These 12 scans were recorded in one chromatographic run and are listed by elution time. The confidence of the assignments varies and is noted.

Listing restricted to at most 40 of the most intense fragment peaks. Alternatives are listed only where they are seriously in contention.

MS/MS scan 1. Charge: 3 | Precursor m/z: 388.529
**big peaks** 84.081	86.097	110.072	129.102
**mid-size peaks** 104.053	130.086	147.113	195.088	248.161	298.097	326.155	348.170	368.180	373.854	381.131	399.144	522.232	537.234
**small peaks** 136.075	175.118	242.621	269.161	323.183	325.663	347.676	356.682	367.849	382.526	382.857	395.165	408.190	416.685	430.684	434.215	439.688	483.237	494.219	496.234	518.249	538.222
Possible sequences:
* HGKEIETAIK with a calcium ion in place of two protons (+37.947 Da); the site is not settled: 0.40
Neutral mass: 1162.565 Da
Assignments: imm(K-NH3) at 84.08; imm(L/I) at 86.10; imm(H) at 110.07; y1-H2O at 129.10; y1-NH3 at 130.09; y1 at 147.11; b2 at 195.09; b3 at 323.18; y6-H2O++ at 347.68; y6-NH3++ at 348.17; y6++ at 356.68; parent-H2O+++ at 382.53; parent-NH3+++ at 382.86; b4-H2O at 434.22; KEIE(ca) internal at 538.22

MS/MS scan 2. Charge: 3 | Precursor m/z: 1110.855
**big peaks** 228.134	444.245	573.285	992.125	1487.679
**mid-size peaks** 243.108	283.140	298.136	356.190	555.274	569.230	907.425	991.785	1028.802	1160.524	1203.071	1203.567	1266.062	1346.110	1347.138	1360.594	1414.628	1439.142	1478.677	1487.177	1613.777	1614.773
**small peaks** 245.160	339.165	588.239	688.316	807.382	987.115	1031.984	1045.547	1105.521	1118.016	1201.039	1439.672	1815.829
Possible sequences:
* INQPGQGGGDGISSGKRPFDAEPNNFDEPEAK selected as M+2: 0.70
* INQPGQ(deam)GGGDGISSGKRPFDAEPNNFDEPEAK selected as M+1: 0.20
A deamidated peptide is hard to tell from a heavier isotope of the unmodified one.
Organism: Dreissena polymorpha
Neutral mass: 3329.543 Da (M+2 peak)
Assignments (best match): b2 at 228.13; NQ internal at 243.11; QPG internal at 283.14; AEP internal at 298.14; b3-NH3 at 339.17; b3 at 356.19; y4 at 444.25; y5-H2O at 555.27; y5 at 573.29; PNNFD internal at 588.24; y6 at 688.32; y29+++ at 991.79; y29+++ isotope at 992.13; y20++ at 1118.02; y10 at 1160.52; y22++ at 1203.07; y22++ isotope at 1203.57; y26++ at 1346.11; y12 at 1360.59; y29-NH3++ at 1478.68; y29++ at 1487.18; y29++ isotope at 1487.68

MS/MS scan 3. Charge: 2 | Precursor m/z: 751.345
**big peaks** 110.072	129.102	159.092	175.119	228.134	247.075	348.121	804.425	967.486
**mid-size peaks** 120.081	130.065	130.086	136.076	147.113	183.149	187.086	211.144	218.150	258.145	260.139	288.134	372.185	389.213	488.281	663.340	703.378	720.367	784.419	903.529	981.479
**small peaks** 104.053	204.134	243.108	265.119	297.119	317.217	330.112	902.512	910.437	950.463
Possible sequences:
* MDTWYTSQVNQK selected as M+1: 0.99
Modified residues: none
Formula: C65H97N17O22S
Calculated monoisotopic mass: 1499.6715 Da
Organism: Dreissena polymorpha
Neutral mass: 1500.675 Da (M+1 peak)
Assignments: imm(M) at 104.05; y1-H2O at 129.10; y1-NH3 at 130.09; imm(Y) at 136.08; y1 at 147.11; imm(W) at 159.09; QV internal at 228.13; NQ internal at 243.11; b2 at 247.08; y2-NH3 at 258.15; TW-CO internal at 260.14; YT internal at 265.12; TW internal at 288.13; b3-H2O at 330.11; b3 at 348.12; y3-NH3 at 372.19; y3 at 389.21; y4 at 488.28; y6 at 703.38; y7 at 804.43; y8-NH3 at 950.46; y8 at 967.49

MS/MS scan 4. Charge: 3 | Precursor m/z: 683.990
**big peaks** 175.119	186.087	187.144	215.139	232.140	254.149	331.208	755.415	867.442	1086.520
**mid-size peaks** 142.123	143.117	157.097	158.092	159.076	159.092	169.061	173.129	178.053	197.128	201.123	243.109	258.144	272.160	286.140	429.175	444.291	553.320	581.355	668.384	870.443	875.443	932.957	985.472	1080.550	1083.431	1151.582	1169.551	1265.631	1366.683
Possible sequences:
* ITGVEVW(diox)M(ox)TDDSSHLVGR: 0.85
Modified residues: dioxidation on W7 and oxidation on M8
Formula: C86H136N24O32S
Calculated monoisotopic mass: 2048.9473 Da
Organism: Dreissena polymorpha
Neutral mass: 2048.948 Da
Assignments: GV internal at 157.10; y1-NH3 at 158.09; TG internal at 159.08; imm(W) at 159.09; y1 at 175.12; a2 at 187.14; b2-H2O at 197.13; b2 at 215.14; y2 at 232.14; b3-H2O at 254.15; TGV internal at 258.14; b3 at 272.16; GVE internal at 286.14; y3 at 331.21; y4 at 444.29; y5 at 581.36; y6 at 668.38; y7 at 755.42; y8 at 870.44; y9 at 985.47; y10 at 1086.52; y11-CH4SO at 1169.55

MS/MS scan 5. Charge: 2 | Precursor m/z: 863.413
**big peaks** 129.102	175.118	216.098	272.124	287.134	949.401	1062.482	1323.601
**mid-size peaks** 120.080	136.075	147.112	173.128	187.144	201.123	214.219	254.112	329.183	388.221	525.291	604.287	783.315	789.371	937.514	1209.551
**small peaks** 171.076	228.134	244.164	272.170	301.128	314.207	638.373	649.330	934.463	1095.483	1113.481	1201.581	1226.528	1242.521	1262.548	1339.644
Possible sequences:
* SQAVLMTESEWNTTK selected as M+1: 0.99
Modified residues: none
Formula: C73H117N19O27S
Calculated monoisotopic mass: 1723.8087 Da
Organism: Dreissena polymorpha
Neutral mass: 1724.811 Da (M+1 peak)
Assignments: y1-H2O at 129.10; y1 at 147.11; b2 at 216.10; b3 at 287.13; y5 at 649.33; y9 at 1095.48; y10 at 1226.53; b11 at 1262.55

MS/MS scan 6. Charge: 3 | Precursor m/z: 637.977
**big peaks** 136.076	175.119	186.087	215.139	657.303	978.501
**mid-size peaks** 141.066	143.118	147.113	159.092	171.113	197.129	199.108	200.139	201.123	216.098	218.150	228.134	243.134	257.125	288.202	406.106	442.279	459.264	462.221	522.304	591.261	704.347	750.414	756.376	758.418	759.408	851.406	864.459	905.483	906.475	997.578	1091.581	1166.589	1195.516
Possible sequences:
* ELPTFKDNDFLEDEAK selected as M+1: 0.99
Modified residues: none
Formula: C85H127N19O31
Calculated monoisotopic mass: 1909.8945 Da
Neutral mass: 1910.909 Da (M+1 peak)
Assignments: y1 at 147.11; y2-H2O at 200.14; y2-NH3 at 201.12; a2 at 215.14; y2 at 218.15; b2 at 243.13; LPTF internal at 459.26; y4 at 462.22; y5 at 591.26; y6 at 704.35; y10 at 1195.52

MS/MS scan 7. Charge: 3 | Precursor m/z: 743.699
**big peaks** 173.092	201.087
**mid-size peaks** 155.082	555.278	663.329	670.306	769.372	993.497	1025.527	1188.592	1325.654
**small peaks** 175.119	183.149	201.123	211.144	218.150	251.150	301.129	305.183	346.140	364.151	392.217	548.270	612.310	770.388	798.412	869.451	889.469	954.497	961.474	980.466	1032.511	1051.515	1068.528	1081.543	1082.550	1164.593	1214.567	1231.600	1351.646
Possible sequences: unidentified
Neutral mass: 2228.075 Da

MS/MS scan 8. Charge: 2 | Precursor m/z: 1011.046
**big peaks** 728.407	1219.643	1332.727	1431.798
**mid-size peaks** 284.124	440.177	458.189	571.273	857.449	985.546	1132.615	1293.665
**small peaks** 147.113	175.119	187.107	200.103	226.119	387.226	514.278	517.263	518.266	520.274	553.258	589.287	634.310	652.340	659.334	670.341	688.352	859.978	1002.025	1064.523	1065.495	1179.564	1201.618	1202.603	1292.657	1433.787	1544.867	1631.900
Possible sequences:
* DSVSSIVISFKEPIGTQGR selected as M+1: 0.99
Modified residues: none
Formula: C88H146N24O30
Calculated monoisotopic mass: 2019.0637 Da
Neutral mass: 2020.077 Da (M+1 peak)
Assignments: y1 at 175.12; SV internal at 187.11; b3-H2O at 284.12; VSSI internal at 387.23; b5-H2O at 458.19; y5 at 518.27; b6-H2O at 571.27; b6 at 589.29; b7-H2O at 670.34; b7 at 688.35; y7 at 728.41; y8 at 857.45; y16++ at 859.98; y9 at 985.55; parent-NH3++ at 1002.03; y10 at 1132.62; y11-NH3 at 1202.60; y11 at 1219.64; y12 at 1332.73; y13 at 1431.80; y14 at 1544.87; y15 at 1631.90

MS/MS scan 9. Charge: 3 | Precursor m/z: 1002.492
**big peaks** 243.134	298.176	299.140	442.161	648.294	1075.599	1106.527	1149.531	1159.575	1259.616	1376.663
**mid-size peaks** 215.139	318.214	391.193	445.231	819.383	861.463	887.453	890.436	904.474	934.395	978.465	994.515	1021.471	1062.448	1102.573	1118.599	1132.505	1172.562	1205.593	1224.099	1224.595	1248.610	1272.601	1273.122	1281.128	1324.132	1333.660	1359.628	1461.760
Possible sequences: unknown
Neutral mass: 3004.454 Da

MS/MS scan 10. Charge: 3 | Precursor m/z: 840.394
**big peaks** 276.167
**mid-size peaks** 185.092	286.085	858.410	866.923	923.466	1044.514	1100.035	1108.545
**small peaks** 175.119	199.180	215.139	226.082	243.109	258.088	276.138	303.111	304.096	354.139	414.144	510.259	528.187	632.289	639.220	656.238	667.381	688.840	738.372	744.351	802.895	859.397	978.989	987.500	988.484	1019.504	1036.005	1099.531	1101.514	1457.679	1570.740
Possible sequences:
* (carb)-EMQNQLQEVLEDLETERDTR: 0.70
Neutral mass: 2518.160 Da
Assignments: y1 at 175.12; QN internal at 243.11; y2 at 276.17; b2-H2O at 286.09; b2 at 304.10; b3-H2O at 414.14; y8++ at 510.26; b4-H2O at 528.19; y10++ at 632.29; y11++ at 688.84; y12++ at 738.37; y13++ at 802.90; y14-NH3++ at 858.41; y14++ at 866.92; y15++ at 923.47; y16-NH3++ at 978.99; y16++ at 987.50; y8 at 1019.50; y17-NH3++ at 1036.01; y17++ at 1044.51; y18-H2O++ at 1099.53; y18-NH3++ at 1100.04; y18++ at 1108.55

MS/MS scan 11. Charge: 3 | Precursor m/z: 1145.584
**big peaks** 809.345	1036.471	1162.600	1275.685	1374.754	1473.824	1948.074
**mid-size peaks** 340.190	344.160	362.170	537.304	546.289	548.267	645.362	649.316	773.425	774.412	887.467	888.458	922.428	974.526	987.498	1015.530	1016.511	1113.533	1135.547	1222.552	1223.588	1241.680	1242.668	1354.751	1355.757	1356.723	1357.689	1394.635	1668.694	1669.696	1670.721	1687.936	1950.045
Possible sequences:
* VALDFVEKPEILIAQVNC(cam)GDSVNLC(cam)TSQDAK selected as M+1: 0.85
Modified residues: carbamidomethylation on C18 and carbamidomethylation on C25
Formula: C147H241N39O51S2
Calculated monoisotopic mass: 3432.6905 Da
Organism: Dreissena polymorpha
Neutral mass: 3433.730 Da (M+1 peak)
Assignments: DFV internal at 362.17; b5 at 546.29; y5 at 548.27; b6 at 645.36; y6 at 649.32; b7 at 774.41; y7 at 809.35; y8 at 922.43; y9 at 1036.47; y10 at 1135.55; y11 at 1222.55; b11 at 1241.68; b12 at 1354.75; b12 isotope at 1355.76; y13 at 1394.64; y15 at 1668.69; y15 isotope at 1669.70

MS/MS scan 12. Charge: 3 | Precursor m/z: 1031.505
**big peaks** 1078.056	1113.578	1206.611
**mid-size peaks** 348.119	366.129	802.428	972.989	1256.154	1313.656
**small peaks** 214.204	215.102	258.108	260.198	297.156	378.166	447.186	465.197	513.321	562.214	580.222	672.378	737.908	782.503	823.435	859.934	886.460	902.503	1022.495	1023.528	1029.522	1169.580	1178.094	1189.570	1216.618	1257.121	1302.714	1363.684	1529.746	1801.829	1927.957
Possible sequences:
* DSYVDVGEAPLPEDEYSLAEEIRPLAGR selected as M+2: 0.99
Modified residues: none
Formula: C135H208N34O49
Calculated monoisotopic mass: 3089.4829 Da
Organism: Dreissena polymorpha
Neutral mass: 3091.493 Da (M+2 peak)
Assignments: VD internal at 215.10; GEA internal at 258.11; b3-H2O at 348.12; b3 at 366.13; YVD internal at 378.17; b4-H2O at 447.19; b4 at 465.20; y5 at 513.32; b5-H2O at 562.21; b5 at 580.22; y13++ at 737.91; y7 at 782.50; y14++ at 802.43; y15++ at 859.93; y17++ at 972.99; y18++ at 1029.52; y19++ at 1078.06; y20++ at 1113.58; y21-NH3++ at 1169.58; y21++ at 1178.09; y22++ at 1206.61; y23++ at 1256.15; y24++ at 1313.66; y17-NH3 at 1927.96

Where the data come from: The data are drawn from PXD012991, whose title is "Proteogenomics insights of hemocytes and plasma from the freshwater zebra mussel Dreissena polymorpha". Sample from Dreissena polymorpha. Digestion was done with trypsin. The instrument in this experiment was Q Exactive.